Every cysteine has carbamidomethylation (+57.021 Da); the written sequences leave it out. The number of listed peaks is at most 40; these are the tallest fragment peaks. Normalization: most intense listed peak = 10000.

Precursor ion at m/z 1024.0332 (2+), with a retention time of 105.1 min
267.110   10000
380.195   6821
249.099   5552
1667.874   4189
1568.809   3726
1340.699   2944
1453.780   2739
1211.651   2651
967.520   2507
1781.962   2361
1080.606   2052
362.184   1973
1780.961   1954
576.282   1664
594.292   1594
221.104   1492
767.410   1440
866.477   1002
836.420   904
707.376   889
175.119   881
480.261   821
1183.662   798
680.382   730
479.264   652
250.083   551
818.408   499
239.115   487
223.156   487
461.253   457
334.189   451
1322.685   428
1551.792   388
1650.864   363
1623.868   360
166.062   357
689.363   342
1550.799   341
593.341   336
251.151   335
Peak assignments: y1 175.119, int HI-CO 223.156, a2 239.115, b2-H2O 249.099, int HI 251.151, b2 267.110, b3-H2O 362.184, b3 380.195, b4-H2O 461.253, b4 479.264, y4 480.261, b5-H2O 576.282, y5 593.341, b5 594.292, y6 680.382, b6-H2O 689.363, b6 707.376, y7 767.410, b7-H2O 818.408, b7 836.420, y8 866.477, y9 967.520, y10 1080.606, y11 1211.651, y12-H2O 1322.685, y12 1340.699, y13 1453.780, y14-H2O 1550.799, y14-NH3 1551.792, y14 1568.809, y15-NH3 1650.864, y15 1667.874, y16 1780.961, y16 isotope 1781.962
Leading candidate: EHIVDLEMLTVSSIGTFR
Certainty: 0.99
Lower-ranked matches: none close
Modified residues: none | Molecular formula: C90H147N23O29S | Mass error: +3.1 ppm | Backbone bonds with an ion: 14 of 17 | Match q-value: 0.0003 | Species: Homo sapiens

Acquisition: Source species: Homo sapiens. Sample details: material: decellularized lung tissue. Digestion was done with trypsin. Instrument: Orbitrap Fusion Lumos (fragmentation by HCD).